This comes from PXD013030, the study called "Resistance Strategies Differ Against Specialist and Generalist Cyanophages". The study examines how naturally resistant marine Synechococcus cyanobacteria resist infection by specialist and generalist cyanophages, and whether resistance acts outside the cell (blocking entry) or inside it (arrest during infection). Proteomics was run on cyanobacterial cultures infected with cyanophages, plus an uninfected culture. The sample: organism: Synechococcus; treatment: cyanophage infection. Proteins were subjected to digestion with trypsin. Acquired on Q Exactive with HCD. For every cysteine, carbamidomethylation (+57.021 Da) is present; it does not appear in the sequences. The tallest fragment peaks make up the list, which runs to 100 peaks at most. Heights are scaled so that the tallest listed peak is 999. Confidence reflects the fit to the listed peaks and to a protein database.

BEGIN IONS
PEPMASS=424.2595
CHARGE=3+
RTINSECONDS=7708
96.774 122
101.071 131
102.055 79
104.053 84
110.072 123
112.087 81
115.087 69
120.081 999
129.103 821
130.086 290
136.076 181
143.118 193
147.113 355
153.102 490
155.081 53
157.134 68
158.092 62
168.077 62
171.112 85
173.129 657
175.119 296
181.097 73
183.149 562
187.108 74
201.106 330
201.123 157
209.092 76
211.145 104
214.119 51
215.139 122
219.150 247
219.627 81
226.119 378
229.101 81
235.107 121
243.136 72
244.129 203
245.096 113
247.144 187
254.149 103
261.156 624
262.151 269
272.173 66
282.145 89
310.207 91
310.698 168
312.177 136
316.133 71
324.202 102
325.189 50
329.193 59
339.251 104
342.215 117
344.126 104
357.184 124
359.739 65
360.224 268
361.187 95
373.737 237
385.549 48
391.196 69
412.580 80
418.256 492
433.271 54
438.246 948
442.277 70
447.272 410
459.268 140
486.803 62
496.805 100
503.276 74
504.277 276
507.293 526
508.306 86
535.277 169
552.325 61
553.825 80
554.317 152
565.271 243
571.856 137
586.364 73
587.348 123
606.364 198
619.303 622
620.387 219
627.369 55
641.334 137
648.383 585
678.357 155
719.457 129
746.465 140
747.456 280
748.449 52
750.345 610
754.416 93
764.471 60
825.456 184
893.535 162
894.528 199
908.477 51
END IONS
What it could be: {"QGLRPIVFVNK": 0.99}
Calculated mass: 1269.7557 Da
Mass error: +0.7 ppm
Matched intensity: 55%
Neutral mass: 1269.757 Da
Termini: one end was not made by the enzyme
Residues the ladder does not order: G2-L3, R4-P5
Peaks accounted for:
ion	m/z
y1	147.113
y2	261.156
y3	360.224
y4	507.293
y4(2+)	254.149
y5	606.364
y8(2+)	486.803
y10(2+)	571.856
b5	552.325
b7	764.471
y1-18	129.103
y1-17	130.086
y2-17	244.129
y3-18	342.215
b2-18	168.077
b3-17	282.145
b4-17	438.246
b4-17(2+)	219.627
b6-17	648.383
b6-18(2+)	324.202
b7-18	746.465
b7-17	747.456
b7-18(2+)	373.737
b8-18	893.535
b8-17	894.528
b8-18(2+)	447.272
b9-18(2+)	496.805
b10-18(2+)	553.825
b10-17(2+)	554.317
a1	101.071
a2	158.092
p-18(3+)	418.256
int GL-28	143.118
int GL	171.112
int PI-28	183.149
int PI	211.145
int VN	214.119
int VF-28	219.150
int VF	247.144
int FVN	361.187
immonium R-17	112.087
immonium F	120.081